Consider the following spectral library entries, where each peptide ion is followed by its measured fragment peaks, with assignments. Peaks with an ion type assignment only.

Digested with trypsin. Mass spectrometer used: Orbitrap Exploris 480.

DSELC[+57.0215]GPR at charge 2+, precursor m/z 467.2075
102.055[0.549] "E immonium"
133.043[0.144] "C(cam) immonium"
175.071[0.490] "a(2)"
175.119[0.103] "y(1)"
185.055[0.262] "b(2)-H2O"
189.087[0.046] "int. SE-CO"
199.072[0.136] "int. SE-H2O"
203.066[0.219] "b(2)"
217.083[0.078] "int. SE"
245.116[0.043] "y(4)^2+"
255.145[0.075] "y(2)-NH3"
272.172[0.101] "y(2)"
301.659[0.038] "y(5)^2+"
312.165[0.105] "y(3)-NH3"
314.098[0.393] "b(3)-H2O"
329.193[0.543] "y(3)"
332.108[0.145] "b(3)"
472.198[0.086] "y(4)-NH3"
489.224[1.000] "y(4)"
602.307[0.800] "y(5)"
713.338[0.114] "y(6)-H2O"
731.352[0.492] "y(6)"
818.386[0.041] "y(7)"
819.387[0.044] "y(7) iso1"
Match probability: 99%